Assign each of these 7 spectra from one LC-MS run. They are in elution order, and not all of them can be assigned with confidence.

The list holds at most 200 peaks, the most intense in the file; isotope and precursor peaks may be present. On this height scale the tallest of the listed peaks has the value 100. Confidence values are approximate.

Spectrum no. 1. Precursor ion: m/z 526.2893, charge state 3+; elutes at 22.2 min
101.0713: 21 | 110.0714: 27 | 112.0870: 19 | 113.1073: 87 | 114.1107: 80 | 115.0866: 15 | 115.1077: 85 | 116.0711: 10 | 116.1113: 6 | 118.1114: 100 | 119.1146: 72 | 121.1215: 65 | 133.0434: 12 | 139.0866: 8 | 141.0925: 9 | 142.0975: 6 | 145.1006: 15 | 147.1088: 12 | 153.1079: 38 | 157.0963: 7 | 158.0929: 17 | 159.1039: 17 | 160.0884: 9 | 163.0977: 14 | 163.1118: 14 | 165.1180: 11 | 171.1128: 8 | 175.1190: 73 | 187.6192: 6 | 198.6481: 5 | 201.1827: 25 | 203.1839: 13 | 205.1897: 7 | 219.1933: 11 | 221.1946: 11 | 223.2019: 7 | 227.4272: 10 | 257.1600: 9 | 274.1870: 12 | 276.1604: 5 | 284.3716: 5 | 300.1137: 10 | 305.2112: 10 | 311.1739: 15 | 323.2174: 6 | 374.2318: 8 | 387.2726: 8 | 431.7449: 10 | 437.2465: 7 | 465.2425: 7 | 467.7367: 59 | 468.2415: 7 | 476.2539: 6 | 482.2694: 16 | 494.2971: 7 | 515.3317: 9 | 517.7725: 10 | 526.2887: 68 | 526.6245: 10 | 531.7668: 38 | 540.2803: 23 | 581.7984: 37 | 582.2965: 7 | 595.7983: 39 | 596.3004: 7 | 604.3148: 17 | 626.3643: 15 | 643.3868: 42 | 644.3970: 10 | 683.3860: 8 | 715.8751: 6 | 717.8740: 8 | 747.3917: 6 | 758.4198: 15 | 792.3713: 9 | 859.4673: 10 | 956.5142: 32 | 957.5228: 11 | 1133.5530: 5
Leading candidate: (itraq8)-C(cam)RPTN(deam)QQIVR (secure, 99%)
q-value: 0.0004
Ion assignments: 118.1114 (reporter ion); 113.1073 (reporter ion); 115.1077 (reporter ion); 114.1107 (reporter ion); 175.1190 (y1); 119.1146 (reporter ion); 526.2887 (prec³⁺); 121.1215 (reporter ion); 467.7367 (b5²⁺); 643.3868 (y5); 595.7983 (b7²⁺); 531.7668 (b6²⁺); 956.5142 (y8); 101.0713 (imm. Q); 112.0870 (imm. R-NH3); 158.0929 (y1-NH3); 604.3148 (b2-NH3); 626.3643 (y5-NH3); 758.4198 (y6); 311.1739 (b2²⁺); 274.1870 (y2); 133.0434 (imm. C(cam)); 957.5228 (y8+i); 859.4673 (y7); 526.6245 (prec³⁺+i); 305.2112 (intact tag); 515.3317 (y4); 257.1600 (y2-NH3); 387.2726 (y3); 468.2415 (b5²⁺+i); 465.2425 (b1); 437.2465 (a1); 596.3004 (b7²⁺+i); 116.1113 (reporter ion)

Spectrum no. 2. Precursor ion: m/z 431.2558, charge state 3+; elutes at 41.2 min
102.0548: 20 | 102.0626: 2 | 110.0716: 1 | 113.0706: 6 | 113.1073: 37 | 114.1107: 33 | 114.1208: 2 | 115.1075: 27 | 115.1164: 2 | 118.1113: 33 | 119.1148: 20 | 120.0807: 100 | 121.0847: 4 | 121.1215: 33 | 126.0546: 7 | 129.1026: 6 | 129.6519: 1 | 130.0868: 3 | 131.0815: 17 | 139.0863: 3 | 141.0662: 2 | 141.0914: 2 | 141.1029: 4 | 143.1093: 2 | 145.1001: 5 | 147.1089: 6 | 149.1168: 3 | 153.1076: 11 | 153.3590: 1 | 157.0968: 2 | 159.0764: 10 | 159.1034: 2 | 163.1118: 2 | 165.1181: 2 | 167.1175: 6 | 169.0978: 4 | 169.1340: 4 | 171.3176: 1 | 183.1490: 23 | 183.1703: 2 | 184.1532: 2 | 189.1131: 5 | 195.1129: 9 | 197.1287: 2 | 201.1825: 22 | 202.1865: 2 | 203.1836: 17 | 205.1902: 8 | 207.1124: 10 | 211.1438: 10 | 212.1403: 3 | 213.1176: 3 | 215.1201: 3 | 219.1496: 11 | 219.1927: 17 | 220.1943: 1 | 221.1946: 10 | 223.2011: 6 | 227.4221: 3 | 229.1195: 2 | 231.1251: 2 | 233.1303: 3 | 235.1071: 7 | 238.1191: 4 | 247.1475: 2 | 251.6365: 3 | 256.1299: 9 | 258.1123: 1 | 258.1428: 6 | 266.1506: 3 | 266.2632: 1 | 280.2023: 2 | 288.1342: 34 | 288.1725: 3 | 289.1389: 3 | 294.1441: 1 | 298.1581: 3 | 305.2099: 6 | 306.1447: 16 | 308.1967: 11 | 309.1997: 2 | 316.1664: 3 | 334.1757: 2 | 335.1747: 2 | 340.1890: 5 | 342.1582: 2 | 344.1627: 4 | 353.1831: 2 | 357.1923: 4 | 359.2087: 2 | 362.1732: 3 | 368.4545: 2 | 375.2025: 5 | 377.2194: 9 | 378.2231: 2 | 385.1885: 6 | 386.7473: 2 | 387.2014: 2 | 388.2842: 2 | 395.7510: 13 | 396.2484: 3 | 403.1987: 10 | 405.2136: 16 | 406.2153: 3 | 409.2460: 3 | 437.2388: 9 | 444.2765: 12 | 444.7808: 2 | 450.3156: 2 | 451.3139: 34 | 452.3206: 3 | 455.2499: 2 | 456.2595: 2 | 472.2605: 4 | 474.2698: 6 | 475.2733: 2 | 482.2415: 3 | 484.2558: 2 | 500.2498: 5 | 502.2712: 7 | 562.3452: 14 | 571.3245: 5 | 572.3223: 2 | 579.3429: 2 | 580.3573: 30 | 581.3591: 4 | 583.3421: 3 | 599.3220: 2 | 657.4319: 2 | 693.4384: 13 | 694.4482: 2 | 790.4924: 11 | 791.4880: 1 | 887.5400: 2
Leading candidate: ASFVPPLEK(itraq8) (secure, 99%)
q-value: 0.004
Ion assignments: 113.1073 (reporter ion); 288.1342 (b3-H2O); 451.3139 (y1); 121.1215 (reporter ion); 118.1113 (reporter ion); 114.1107 (reporter ion); 580.3573 (y2); 115.1075 (reporter ion); 119.1148 (reporter ion); 102.0548 (imm. E); 131.0815 (a2); 306.1447 (b3); 405.2136 (b4); 562.3452 (y2-H2O); 395.7510 (y4²⁺); 693.4384 (y3); 444.2765 (y5²⁺); 308.1967 (int PPL); 790.4924 (y4); 159.0764 (b2); 437.2388 (int PPLE); 377.2194 (a4); 502.2712 (b5); 474.2698 (a5); 305.2099 (intact tag); 571.3245 (a6); 581.3591 (y2+i); 452.3206 (y1+i); 316.1664 (int SFV-H2O); 289.1389 (b3-H2O+i); 406.2153 (b4+i); 334.1757 (int SFV); 484.2558 (b5-H2O); 387.2014 (b4-H2O); 141.0662 (b2-H2O); 599.3220 (b6); 444.7808 (y5²⁺+i); 115.1164 (reporter ion); 694.4482 (y3+i); 309.1997 (int PPL+i); 475.2733 (a5+i); 114.1208 (reporter ion); 386.7473 (y4-H2O²⁺); 572.3223 (a6+i); 378.2231 (a4+i); 887.5400 (y5)

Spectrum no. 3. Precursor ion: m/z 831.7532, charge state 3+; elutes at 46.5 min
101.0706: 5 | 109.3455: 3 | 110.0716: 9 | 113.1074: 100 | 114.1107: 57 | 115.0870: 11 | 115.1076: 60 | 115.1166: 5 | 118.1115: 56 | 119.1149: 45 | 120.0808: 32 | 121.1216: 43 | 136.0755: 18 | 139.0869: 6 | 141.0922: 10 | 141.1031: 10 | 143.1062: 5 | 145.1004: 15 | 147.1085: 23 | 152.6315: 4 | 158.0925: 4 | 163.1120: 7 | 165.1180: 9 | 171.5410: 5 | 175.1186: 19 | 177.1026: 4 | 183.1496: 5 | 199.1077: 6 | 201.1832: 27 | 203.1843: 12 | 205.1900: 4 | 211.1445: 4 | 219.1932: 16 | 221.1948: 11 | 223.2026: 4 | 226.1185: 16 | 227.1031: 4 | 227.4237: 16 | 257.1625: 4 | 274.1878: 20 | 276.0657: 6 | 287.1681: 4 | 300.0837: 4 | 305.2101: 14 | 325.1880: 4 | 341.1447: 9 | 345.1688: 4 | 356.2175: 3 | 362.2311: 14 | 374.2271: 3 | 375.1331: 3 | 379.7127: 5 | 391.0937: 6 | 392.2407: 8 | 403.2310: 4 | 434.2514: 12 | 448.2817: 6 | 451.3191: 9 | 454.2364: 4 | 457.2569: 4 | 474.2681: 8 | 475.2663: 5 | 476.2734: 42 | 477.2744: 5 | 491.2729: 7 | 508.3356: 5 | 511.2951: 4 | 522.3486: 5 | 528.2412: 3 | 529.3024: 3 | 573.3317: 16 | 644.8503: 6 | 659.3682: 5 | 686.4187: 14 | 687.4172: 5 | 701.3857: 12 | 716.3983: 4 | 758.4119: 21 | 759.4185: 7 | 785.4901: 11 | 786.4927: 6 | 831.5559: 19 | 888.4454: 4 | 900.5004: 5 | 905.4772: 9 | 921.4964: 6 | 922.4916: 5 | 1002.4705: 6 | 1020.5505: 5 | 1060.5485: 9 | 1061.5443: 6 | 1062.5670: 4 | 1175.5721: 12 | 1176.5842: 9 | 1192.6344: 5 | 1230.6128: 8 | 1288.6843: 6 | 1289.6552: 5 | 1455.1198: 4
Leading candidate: (itraq8)-GNPQGFNQGLDC(cam)DVIVAEVR via the M+1 peak (probable, 95%)
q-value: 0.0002
Source protein: mRNA m(6)A methyltransferase (METTL3, G1DFN3)
Taxon: Capra hircus
Ion assignments: 113.1074 (reporter ion); 115.1076 (reporter ion); 114.1107 (reporter ion); 118.1115 (reporter ion); 119.1149 (reporter ion); 121.1216 (reporter ion); 476.2734 (b2); 758.4119 (b5); 274.1878 (y2); 175.1186 (y1); 573.3317 (b3); 305.2101 (intact tag); 686.4187 (y6); 362.2311 (b1); 701.3857 (b4); 1175.5721 (y10); 785.4901 (y7); 1176.5842 (y10+i); 1060.5485 (y9); 905.4772 (b6); 474.2681 (y4); 759.4185 (b5+i); 391.0937 (int DC(cam)D); 786.4927 (y7+i); 1061.5443 (y9+i); 448.2817 (a2); 477.2744 (b2+i); 900.5004 (y8); 687.4172 (y6+i); 101.0706 (imm. Q); 115.1166 (reporter ion); 403.2310 (y3); 287.1681 (y5²⁺); 257.1625 (y2-NH3); 888.4454 (b6-NH3); 158.0925 (y1-NH3); 375.1331 (int C(cam)DV)

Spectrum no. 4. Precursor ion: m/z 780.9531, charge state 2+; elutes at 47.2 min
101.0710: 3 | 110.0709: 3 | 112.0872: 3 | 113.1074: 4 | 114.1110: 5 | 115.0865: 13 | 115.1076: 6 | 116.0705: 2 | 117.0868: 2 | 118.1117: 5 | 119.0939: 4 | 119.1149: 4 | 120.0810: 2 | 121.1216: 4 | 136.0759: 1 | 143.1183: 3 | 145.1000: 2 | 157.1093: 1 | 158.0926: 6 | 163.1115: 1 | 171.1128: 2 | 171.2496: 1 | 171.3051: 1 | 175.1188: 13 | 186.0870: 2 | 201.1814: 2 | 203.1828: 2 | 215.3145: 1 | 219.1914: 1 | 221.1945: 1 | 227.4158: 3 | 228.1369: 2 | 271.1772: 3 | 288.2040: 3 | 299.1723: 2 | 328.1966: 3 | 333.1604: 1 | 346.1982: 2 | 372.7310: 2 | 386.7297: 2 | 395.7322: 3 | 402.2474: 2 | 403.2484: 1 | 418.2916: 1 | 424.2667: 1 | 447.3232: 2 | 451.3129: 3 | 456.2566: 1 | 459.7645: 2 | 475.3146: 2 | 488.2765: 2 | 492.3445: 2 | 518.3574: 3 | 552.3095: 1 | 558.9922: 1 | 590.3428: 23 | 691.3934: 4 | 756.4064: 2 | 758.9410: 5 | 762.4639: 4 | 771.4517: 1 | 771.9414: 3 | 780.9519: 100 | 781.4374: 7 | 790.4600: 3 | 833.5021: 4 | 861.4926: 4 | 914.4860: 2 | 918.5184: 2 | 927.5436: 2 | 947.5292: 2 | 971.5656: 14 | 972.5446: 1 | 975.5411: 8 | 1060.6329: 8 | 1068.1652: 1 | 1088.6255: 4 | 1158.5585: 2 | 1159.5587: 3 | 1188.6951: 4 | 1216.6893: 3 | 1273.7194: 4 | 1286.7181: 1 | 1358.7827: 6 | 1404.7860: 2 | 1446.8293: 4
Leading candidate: (itraq8)-LD(cam)TVAGGLQGLR (favoured, 70%)
Ion assignments: 780.9519 (prec²⁺); 590.3428 (b2); 971.5656 (y10); 175.1188 (y1); 1060.6329 (a8); 975.5411 (b7); 115.1076 (reporter ion); 158.0926 (y1-NH3); 114.1110 (reporter ion); 118.1117 (reporter ion); 1088.6255 (b8); 119.1149 (reporter ion); 833.5021 (a5); 121.1216 (reporter ion); 1188.6951 (a9); 113.1074 (reporter ion); 762.4639 (a4); 691.3934 (b3); 1273.7194 (b10); 861.4926 (b5); 101.0710 (imm. Q); 288.2040 (y2); 771.9414 (prec-H2O²⁺); 328.1966 (y3-NH3); 271.1772 (y2-NH3); 112.0872 (imm. R-NH3); 790.4600 (b4); 143.1183 (int VA-CO); 1216.6893 (b9); 299.1723 (int GLQ); 171.1128 (int VA); 186.0870 (int QG); 918.5184 (b6); 771.4517 (y8); 418.2916 (b1); 456.2566 (y4-NH3); 157.1093 (y1-H2O)

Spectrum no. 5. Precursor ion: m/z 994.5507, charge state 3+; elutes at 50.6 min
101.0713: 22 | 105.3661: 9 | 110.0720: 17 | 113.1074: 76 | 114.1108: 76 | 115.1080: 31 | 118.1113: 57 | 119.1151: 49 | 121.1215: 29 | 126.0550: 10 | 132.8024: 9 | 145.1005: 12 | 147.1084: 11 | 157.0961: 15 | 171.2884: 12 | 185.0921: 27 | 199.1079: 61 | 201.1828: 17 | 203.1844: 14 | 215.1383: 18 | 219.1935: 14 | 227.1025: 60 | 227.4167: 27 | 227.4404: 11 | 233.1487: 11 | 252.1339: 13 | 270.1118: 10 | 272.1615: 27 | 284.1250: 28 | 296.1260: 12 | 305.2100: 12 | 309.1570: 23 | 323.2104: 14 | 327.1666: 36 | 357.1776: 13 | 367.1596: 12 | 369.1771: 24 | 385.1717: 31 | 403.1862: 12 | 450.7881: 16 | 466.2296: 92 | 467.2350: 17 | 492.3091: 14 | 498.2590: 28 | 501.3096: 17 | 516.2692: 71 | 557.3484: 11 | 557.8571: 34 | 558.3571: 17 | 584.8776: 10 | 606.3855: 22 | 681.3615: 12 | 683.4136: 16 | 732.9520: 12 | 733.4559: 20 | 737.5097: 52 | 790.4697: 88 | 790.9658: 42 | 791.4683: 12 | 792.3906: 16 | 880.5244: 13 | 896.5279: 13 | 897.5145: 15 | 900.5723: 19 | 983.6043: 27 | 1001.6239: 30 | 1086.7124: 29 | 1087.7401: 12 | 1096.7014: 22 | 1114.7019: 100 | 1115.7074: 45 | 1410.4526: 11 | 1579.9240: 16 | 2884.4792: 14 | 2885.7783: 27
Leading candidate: (itraq8)-K(itraq8)YTLPPGVDPTQVSSSLSPEGTL (probable, 90%)
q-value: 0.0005
Ion assignments: 1114.7019 (b4); 466.2296 (int PPGVD); 790.4697 (b9²⁺); 114.1108 (reporter ion); 113.1074 (reporter ion); 516.2692 (y5); 199.1079 (int PT); 227.1025 (int PE); 118.1113 (reporter ion); 737.5097 (b1); 119.1151 (reporter ion); 1115.7074 (b4+i); 790.9658 (b9²⁺+i); 327.1666 (int PTQ); 557.8571 (b4²⁺); 385.1717 (int PEGT); 115.1080 (reporter ion); 1001.6239 (b3); 1086.7124 (a4); 121.1215 (reporter ion); 284.1250 (int PEG); 498.2590 (y5-H2O); 185.0921 (int SP); 272.1615 (y3-H2O); 983.6043 (b3-H2O); 369.1771 (int PGVD); 309.1570 (int PTQ-H2O); 606.3855 (b5²⁺); 101.0713 (imm. Q); 1096.7014 (b4-H2O); 733.4559 (b8²⁺+i); 900.5723 (b2); 215.1383 (y2-H2O); 558.3571 (b4²⁺+i); 501.3096 (b3²⁺); 467.2350 (int PPGVD+i); 1579.9240 (b9); 450.7881 (b2²⁺); 683.4136 (b7²⁺); 157.0961 (int GV); 492.3091 (b3-H2O²⁺); 880.5244 (b11-H2O²⁺); 252.1339 (int PPG); 305.2100 (intact tag); 732.9520 (b8²⁺); 791.4683 (b9²⁺+2i); 233.1487 (y2)

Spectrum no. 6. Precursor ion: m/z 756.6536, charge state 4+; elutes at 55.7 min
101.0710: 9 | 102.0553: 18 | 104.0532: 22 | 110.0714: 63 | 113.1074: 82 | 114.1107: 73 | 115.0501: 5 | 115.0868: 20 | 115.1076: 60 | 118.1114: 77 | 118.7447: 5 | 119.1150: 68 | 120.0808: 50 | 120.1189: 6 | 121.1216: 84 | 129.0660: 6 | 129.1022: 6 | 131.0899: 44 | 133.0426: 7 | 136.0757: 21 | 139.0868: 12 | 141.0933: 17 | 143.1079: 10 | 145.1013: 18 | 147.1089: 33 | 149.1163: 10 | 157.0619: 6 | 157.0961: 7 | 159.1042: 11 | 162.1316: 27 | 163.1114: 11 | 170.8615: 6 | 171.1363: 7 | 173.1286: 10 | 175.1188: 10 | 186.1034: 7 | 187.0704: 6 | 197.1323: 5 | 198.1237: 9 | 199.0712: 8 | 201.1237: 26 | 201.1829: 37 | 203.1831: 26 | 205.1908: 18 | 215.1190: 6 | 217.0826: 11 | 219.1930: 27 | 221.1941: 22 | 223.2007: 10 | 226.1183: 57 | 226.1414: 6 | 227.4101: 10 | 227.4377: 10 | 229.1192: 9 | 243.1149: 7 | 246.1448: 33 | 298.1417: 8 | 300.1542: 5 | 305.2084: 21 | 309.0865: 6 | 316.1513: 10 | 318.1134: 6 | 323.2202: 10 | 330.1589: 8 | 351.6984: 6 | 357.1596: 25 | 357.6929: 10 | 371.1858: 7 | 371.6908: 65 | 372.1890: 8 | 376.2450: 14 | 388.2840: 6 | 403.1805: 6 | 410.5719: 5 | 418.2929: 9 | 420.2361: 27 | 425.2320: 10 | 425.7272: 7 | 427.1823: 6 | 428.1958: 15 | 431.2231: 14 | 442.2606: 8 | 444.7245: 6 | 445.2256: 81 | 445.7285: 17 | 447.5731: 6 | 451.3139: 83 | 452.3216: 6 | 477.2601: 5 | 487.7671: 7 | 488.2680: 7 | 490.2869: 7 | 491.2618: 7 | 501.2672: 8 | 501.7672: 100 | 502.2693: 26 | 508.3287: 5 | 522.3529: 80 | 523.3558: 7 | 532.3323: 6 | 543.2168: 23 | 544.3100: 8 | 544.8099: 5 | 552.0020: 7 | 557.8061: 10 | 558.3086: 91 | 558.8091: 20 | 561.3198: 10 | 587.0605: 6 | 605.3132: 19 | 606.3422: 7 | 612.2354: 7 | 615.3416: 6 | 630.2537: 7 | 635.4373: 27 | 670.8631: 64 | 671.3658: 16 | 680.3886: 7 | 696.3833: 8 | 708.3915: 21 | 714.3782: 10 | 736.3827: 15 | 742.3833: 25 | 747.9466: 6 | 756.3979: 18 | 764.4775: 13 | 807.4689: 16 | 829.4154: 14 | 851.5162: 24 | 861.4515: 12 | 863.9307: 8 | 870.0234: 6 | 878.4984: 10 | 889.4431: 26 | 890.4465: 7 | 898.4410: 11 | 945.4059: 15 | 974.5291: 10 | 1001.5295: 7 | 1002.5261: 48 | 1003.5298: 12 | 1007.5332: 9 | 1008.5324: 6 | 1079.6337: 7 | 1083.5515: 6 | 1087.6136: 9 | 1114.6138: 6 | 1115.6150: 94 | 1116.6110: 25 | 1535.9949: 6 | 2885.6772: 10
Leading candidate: (itraq8)-N(deam)GQHFIIPQMADSSLDLSELAK(itraq8) (secure, 99%)
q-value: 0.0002
Ion assignments: 501.7672 (b6²⁺); 1115.6150 (b7); 558.3086 (b7²⁺); 121.1216 (reporter ion); 451.3139 (y1); 113.1074 (reporter ion); 445.2256 (b5²⁺); 522.3529 (y2); 118.1114 (reporter ion); 114.1107 (reporter ion); 119.1150 (reporter ion); 371.6908 (b4²⁺); 670.8631 (b9²⁺); 110.0714 (imm. H); 115.1076 (reporter ion); 226.1183 (int PQ); 1002.5261 (b6); 420.2361 (b1); 635.4373 (y3); 889.4431 (b5); 201.1237 (int SL); 502.2693 (b6²⁺+i); 1116.6110 (b7+i); 357.1596 (int PQM); 851.5162 (y5); 543.2168 (int PQMAD); 104.0532 (imm. M); 558.8091 (b7²⁺+i); 605.3132 (b3); 102.0553 (imm. E); 445.7285 (b5²⁺+i); 671.3658 (b9²⁺+i); 736.3827 (b10²⁺); 428.1958 (int PQMA); 829.4154 (b12²⁺); 764.4775 (y4); 861.4515 (a5); 1003.5298 (b6+i); 217.0826 (int SE); 173.1286 (int SL-CO); 974.5291 (a6); 316.1513 (int SLD); 1087.6136 (a7); 229.1192 (int LD); 101.0710 (imm. Q); 198.1237 (int PQ-CO); 372.1890 (b4²⁺+i); 863.9307 (b13-H2O²⁺); 199.0712 (int SE-H2O); 890.4465 (b5+i); 630.2537 (int PQMADS); 523.3558 (y2+i); 403.1805 (int DSSL); 1008.5324 (prec³⁺); 452.3216 (y1+i); 187.0704 (int AD); 120.1189 (reporter ion); 477.2601 (b2)

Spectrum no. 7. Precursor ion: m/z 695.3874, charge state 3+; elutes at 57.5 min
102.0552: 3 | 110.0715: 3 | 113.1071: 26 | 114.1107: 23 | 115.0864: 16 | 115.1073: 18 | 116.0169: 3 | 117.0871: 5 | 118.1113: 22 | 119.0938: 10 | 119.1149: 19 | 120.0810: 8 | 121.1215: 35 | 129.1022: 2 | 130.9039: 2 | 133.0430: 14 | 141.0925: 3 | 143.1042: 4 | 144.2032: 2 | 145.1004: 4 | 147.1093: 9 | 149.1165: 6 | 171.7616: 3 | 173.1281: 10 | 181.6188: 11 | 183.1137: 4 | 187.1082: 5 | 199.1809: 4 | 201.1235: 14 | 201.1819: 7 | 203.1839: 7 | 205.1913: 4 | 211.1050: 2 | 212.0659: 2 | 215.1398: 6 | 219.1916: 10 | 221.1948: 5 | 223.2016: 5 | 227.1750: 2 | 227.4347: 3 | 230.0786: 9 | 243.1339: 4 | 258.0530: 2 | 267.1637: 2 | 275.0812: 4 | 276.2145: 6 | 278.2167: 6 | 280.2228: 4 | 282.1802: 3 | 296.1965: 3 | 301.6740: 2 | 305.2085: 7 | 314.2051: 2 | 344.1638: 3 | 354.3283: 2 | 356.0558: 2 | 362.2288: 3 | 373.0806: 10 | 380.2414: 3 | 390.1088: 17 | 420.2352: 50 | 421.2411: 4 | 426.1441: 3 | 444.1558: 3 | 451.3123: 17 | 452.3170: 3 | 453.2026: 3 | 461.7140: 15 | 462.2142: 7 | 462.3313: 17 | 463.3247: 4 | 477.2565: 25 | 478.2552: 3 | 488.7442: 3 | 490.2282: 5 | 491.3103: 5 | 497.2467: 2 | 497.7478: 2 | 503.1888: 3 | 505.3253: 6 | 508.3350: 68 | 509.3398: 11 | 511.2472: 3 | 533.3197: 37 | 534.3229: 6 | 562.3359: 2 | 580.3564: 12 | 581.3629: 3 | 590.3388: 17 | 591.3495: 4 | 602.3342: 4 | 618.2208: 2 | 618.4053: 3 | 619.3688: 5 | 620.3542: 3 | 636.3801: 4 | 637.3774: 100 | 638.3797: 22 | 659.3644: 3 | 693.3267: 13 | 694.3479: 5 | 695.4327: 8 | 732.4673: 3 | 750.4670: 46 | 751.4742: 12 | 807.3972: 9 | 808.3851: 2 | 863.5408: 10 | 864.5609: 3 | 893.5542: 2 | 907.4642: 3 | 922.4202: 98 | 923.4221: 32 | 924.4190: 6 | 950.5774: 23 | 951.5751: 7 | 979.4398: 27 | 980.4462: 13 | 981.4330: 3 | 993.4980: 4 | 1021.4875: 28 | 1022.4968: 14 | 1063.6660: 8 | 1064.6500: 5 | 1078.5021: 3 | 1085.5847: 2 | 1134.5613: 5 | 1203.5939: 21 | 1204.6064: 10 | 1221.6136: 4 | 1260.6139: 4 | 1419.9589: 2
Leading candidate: (itraq8)-DIC(cam)NDVLSLLE(cam)K(itraq8) (favoured, 75%)
Ion assignments: 637.3774 (y2); 922.4202 (b5); 420.2352 (b1); 750.4670 (y3); 533.3197 (b2); 121.1215 (reporter ion); 923.4221 (b5+i); 1021.4875 (b6); 113.1071 (reporter ion); 950.5774 (y5); 114.1107 (reporter ion); 638.3797 (y2+i); 118.1113 (reporter ion); 1203.5939 (b8-H2O); 119.1149 (reporter ion); 115.1073 (reporter ion); 451.3123 (y1); 390.1088 (int C(cam)ND); 133.0430 (imm. C(cam)); 1022.4968 (b6+i); 201.1235 (int LS); 751.4742 (y3+i); 1204.6064 (b8-H2O+i); 173.1281 (int LS-CO); 863.5408 (y4); 807.3972 (b4); 1063.6660 (y6); 951.5751 (y5+i); 305.2085 (intact tag); 534.3229 (b2+i); 505.3253 (a2); 924.4190 (b5+2i); 1134.5613 (b7); 619.3688 (y2-H2O); 183.1137 (int LS-H2O); 199.1809 (int LL-CO); 275.0812 (int C(cam)N); 421.2411 (b1+i); 1221.6136 (b8); 993.4980 (a6); 296.1965 (int LSL-H2O); 503.1888 (int IC(cam)ND); 620.3542 (y2-NH3); 732.4673 (y3-H2O); 452.3170 (y1+i); 227.1750 (int LL); 314.2051 (int LSL)

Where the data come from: Sample from Capra hircus. Conditions of this sample: strain: Anhui white goat; material: ovary; itraq mix: prepubertal and pubertal ovaries. Cleaved with trypsin. MS/MS acquired on Q Exactive HF.